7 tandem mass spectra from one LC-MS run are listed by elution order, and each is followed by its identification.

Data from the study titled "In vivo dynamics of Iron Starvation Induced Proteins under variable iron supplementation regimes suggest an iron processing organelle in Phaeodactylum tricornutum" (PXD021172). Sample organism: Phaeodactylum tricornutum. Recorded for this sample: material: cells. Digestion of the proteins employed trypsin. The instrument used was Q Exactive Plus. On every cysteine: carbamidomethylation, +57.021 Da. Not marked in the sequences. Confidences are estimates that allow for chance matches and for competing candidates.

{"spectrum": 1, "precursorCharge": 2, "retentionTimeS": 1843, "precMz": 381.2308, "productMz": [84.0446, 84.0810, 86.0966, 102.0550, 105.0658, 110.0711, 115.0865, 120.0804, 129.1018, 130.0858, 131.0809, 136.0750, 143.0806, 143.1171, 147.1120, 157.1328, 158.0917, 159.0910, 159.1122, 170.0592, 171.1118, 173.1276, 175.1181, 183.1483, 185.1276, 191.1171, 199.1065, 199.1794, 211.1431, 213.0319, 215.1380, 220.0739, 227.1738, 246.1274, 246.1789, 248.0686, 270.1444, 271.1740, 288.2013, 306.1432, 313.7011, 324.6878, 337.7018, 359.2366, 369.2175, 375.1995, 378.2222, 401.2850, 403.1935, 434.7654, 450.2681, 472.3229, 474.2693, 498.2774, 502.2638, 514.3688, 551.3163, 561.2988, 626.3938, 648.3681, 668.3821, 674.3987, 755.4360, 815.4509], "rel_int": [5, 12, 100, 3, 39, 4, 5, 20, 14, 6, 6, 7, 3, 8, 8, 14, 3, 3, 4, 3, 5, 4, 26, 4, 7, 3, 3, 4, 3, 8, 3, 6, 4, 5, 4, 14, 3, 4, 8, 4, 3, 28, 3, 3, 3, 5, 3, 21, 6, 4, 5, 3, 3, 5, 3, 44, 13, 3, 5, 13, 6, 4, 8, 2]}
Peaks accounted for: 84.0810 Imm-K-NH3, 86.0966 Imm-L/I, 120.0804 Imm-F, 129.1018 y1-H2O, 130.0858 y1-NH3, 147.1120 y1, 183.1483 a2, 211.1431 b2, 246.1789 y2, 306.1432 TGF internal, 324.6878 y6++, 403.1935 PTGF internal, 450.2681 y4, 502.2638 PTGFV internal, 551.3163 y5, 648.3681 y6
Likeliest peptide: LPTGFVK
Confidence: very high
Modified residues: none | Molecular formula: C37H60N8O9 | Monoisotopic mass: 760.4483 Da | Explained intensity: 42% | Backbone bonds with an ion: 5 of 6 | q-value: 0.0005 | Protein match: Uncharacterized protein (PHATRDRAFT_12346, B7FYN5) | Position in protein: 176-182 | Taxon: Phaeodactylum tricornutum

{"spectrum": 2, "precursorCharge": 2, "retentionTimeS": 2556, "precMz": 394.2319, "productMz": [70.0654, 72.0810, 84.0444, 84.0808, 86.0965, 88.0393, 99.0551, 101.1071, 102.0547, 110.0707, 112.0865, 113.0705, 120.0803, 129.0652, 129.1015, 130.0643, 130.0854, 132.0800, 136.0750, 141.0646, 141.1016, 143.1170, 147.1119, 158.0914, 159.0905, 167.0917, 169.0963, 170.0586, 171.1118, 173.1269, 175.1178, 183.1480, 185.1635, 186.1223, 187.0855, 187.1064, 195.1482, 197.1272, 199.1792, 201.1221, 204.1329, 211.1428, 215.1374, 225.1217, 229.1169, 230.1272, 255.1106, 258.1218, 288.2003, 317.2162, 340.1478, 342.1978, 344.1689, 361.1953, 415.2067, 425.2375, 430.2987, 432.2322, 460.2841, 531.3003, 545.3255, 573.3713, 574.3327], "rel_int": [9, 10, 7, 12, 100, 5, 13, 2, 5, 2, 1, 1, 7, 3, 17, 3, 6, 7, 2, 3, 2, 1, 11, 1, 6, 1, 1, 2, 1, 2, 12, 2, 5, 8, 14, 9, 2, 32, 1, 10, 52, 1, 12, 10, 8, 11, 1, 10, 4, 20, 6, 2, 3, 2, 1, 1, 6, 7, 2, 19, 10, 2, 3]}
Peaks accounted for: 84.0444 Imm-E-H2O, 84.0808 Imm-K-NH3, 86.0965 Imm-L/I, 88.0393 Imm-D, 101.1071 Imm-K, 102.0547 a1, 129.1015 y1-H2O, 130.0854 y1-NH3, 143.1170 LG-CO internal, 147.1119 y1, 171.1118 LG internal, 186.1223 y2-H2O, 187.1064 y2-NH3, 201.1221 LD-CO internal, 204.1329 y2, 215.1374 a2, 225.1217 b2-H2O, 229.1169 LD internal, 317.2162 y3, 340.1478 b3-H2O, 342.1978 LDL internal, 430.2987 y4, 545.3255 y5
Likeliest peptide: ELDLLGK
Confidence: very high
Modified residues: none | Molecular formula: C35H62N8O12 | Monoisotopic mass: 786.4487 Da | Explained intensity: 60% | Backbone bonds with an ion: 5 of 6 | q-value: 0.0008 | Protein match: Uncharacterized protein (PTTT1_LOCUS25444, A0A8J9X4F5) | Position in protein: 9-15 | Taxon: Phaeodactylum tricornutum

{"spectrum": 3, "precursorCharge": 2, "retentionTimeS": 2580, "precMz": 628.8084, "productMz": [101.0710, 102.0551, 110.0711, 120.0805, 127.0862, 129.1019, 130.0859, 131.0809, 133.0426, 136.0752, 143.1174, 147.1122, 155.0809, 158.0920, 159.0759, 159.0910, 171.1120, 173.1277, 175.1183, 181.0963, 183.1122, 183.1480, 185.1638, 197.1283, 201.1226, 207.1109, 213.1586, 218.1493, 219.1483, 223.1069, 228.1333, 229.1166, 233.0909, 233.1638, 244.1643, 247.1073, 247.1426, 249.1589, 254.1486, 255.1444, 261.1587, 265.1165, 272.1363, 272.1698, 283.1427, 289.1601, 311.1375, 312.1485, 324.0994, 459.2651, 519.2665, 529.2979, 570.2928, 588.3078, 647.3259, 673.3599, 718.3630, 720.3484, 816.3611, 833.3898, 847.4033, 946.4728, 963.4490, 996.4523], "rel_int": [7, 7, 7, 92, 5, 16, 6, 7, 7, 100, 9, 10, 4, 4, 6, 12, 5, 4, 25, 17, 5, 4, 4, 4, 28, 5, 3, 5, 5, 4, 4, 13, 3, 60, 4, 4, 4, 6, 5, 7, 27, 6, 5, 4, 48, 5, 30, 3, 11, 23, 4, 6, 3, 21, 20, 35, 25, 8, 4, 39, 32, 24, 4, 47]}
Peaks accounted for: 102.0551 Imm-E, 120.0805 Imm-F, 133.0426 Imm-C(cam), 136.0752 Imm-Y, 158.0920 y1-NH3, 175.1183 y1, 201.1226 VE-CO internal, 219.1483 FV-CO internal, 229.1166 VE internal, 247.1426 FV internal, 283.1427 a2, 311.1375 b2, 519.2665 y4, 647.3259 y6, 718.3630 y7, 847.4033 y8, 946.4728 y9
Likeliest peptide: YFVEAGALCAR
Confidence: very high
Modified residues: only the fixed ones | Molecular formula: C56H85N15O16S | Monoisotopic mass: 1255.6019 Da | Explained intensity: 49% | Backbone bonds with an ion: 6 of 10 | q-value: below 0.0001 | Protein match: T-complex protein 1 subunit alpha (PTTT1_LOCUS53439, A0A8J9X7J5) | Position in protein: 302-312 | Taxon: Phaeodactylum tricornutum

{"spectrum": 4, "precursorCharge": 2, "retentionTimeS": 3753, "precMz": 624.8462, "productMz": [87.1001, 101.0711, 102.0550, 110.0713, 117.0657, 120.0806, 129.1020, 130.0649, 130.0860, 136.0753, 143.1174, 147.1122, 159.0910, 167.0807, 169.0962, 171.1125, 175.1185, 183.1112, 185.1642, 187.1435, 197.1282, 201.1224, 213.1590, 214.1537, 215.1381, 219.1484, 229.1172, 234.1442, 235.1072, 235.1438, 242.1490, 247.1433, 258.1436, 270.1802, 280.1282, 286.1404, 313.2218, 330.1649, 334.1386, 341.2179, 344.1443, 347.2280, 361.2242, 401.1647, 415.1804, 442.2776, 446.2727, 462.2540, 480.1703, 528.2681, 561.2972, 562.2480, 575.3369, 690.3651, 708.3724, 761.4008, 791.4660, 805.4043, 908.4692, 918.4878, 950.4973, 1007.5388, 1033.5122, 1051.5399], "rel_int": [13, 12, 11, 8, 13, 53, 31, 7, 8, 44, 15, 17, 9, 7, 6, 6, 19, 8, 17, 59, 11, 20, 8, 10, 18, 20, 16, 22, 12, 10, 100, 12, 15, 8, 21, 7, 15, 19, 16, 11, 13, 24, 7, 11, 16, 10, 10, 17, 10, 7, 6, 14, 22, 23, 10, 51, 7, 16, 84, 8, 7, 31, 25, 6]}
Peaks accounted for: 101.0711 a2, 120.0806 Imm-F, 129.1020 y1-H2O, 130.0860 y1-NH3, 143.1174 GI-CO internal, 147.1122 y1, 171.1125 GI internal, 183.1112 LS-H2O internal, 185.1642 IV-CO internal, 201.1224 LS internal, 213.1590 IV internal, 214.1537 a3, 219.1484 VF-CO internal, 229.1172 DL internal, 234.1442 y2, 242.1490 b3, 247.1433 VF internal, 270.1802 GIV internal, 313.2218 a4, 334.1386 FAD internal, 341.2179 b4, 344.1443 DLD internal, 347.2280 y3, 415.1804 ADLD internal, 462.2540 y4, 575.3369 y5, 690.3651 y6, 761.4008 y7, 908.4692 y8, 1007.5388 y9
Likeliest peptide: AGIVFADLDLSK
Confidence: very high
Modified residues: none | Molecular formula: C57H93N13O18 | Monoisotopic mass: 1247.6762 Da | Explained intensity: 61% | Backbone bonds with an ion: 9 of 11 | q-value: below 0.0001 | Protein match: CN hydrolase domain-containing protein (PHATRDRAFT_15536, B7G9D1) | Position in protein: 277-288 | Taxon: Phaeodactylum tricornutum

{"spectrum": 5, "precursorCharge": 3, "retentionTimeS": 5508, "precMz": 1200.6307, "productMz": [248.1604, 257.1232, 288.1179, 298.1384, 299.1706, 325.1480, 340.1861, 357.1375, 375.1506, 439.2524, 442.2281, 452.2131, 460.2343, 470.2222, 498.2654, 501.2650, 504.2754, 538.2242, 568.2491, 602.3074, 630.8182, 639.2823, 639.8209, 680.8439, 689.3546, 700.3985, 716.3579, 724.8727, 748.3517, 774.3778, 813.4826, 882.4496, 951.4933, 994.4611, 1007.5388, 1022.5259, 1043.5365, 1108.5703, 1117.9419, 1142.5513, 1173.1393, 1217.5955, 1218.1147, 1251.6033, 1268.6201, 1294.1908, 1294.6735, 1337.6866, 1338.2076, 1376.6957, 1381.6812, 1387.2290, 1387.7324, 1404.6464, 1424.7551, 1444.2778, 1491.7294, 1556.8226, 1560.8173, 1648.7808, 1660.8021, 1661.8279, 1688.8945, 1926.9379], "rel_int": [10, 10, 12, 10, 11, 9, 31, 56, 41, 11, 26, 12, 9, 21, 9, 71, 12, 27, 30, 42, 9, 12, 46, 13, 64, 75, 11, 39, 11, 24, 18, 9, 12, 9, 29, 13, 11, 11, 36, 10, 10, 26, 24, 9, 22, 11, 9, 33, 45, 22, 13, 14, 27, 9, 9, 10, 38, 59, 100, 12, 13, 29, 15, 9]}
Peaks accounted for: 288.1179 b3, 340.1861 IPE internal, 357.1375 b4-H2O, 375.1506 b4, 439.2524 PELV internal, 470.2222 b5-H2O, 504.2754 y8++, 1007.5388 y8, 1108.5703 y9, 1294.1908 y23++, 1337.6866 y24++, 1387.2290 y25++, 1387.7324 y25++ 13C, 1556.8226 y28++, 1560.8173 y13, 1688.8945 y14
Likeliest peptide: TADSIPELVSGADLVICAVKPQNLTPAFFQELR
Confidence: high
Modified residues: only the fixed ones | Molecular formula: C161H259N41O50S | Monoisotopic mass: 3598.8705 Da | Explained intensity: 32% | Backbone bonds with an ion: 10 of 32 | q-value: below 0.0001 | Protein match: Pyrroline-5-carboxylate reductase catalytic N-terminal domain-containing protein (PTTT1_LOCUS34427, A0A8J9X5J1) | Position in protein: 50-82 | Taxon: Phaeodactylum tricornutum

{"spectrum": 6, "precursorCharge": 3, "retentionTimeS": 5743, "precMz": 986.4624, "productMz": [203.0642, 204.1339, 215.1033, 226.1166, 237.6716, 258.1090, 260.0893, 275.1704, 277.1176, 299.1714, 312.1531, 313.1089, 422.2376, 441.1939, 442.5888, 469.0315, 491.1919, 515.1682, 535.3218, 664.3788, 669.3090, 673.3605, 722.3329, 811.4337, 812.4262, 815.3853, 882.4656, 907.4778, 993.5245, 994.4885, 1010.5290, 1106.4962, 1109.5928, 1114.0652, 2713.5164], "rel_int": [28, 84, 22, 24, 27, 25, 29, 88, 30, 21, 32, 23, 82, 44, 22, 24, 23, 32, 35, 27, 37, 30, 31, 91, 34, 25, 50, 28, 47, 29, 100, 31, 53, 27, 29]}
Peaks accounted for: 203.0642 SD internal, 204.1339 y2, 215.1033 VD internal, 260.0893 SDG internal, 275.1704 y3, 277.1176 FE internal, 299.1714 VQA internal, 312.1531 PVD internal, 422.2376 y4, 441.1939 PVDE internal, 515.1682 b6-H2O, 535.3218 y5, 669.3090 PVDELD internal, 811.4337 y7, 882.4656 y8, 1010.5290 y9, 1109.5928 y10
Likeliest peptide: DASDGSPVDELDTSSGTDVVQAFEIFAGK
Confidence: high
Modified residues: none | Molecular formula: C126H193N31O51 | Monoisotopic mass: 2956.3462 Da | Explained intensity: 63% | Backbone bonds with an ion: 8 of 28 | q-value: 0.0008 | Protein match: Uncharacterized protein (PHATRDRAFT_37835, B7G465) | Position in protein: 49-77 | Taxon: Phaeodactylum tricornutum

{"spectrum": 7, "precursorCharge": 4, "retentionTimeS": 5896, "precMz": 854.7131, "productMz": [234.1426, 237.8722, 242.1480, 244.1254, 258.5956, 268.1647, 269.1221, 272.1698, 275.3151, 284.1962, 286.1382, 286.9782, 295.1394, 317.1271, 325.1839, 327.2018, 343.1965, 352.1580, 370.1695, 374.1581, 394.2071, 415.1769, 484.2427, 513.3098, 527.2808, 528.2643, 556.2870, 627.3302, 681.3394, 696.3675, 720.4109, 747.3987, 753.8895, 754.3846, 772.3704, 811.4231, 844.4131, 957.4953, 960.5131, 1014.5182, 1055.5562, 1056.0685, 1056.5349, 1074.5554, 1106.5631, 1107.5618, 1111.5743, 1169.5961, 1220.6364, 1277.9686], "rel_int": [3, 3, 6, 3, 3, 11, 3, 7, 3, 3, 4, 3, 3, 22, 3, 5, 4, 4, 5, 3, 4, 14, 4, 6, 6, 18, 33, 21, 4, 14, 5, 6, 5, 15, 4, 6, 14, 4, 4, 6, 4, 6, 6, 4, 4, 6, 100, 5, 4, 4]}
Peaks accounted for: 242.1480 QI internal, 268.1647 IGP internal, 269.1221 GPN internal, 272.1698 y2, 284.1962 IAV internal, 317.1271 b3, 325.1839 ITQ-H2O internal, 327.2018 VLN internal, 343.1965 ITQ internal, 370.1695 GPNT internal, 513.3098 y4, 556.2870 y10++, 772.3704 b8, 844.4131 y7, 957.4953 y8, 1014.5182 y9, 1055.5562 b11, 1111.5743 y10, 1169.5961 b12
Likeliest peptide: GCVVGADIAVLNLVITQIGPNTVPGLTDDQIPR
Confidence: high
Modified residues: only the fixed ones | Molecular formula: C149H251N41O48S | Monoisotopic mass: 3414.8181 Da | Explained intensity: 56% | Backbone bonds with an ion: 10 of 32 | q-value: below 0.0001 | Protein match: 40S ribosomal protein S6 (PHATR_18559, B5Y4X4) | Position in protein: 99-131 | Taxon: Phaeodactylum tricornutum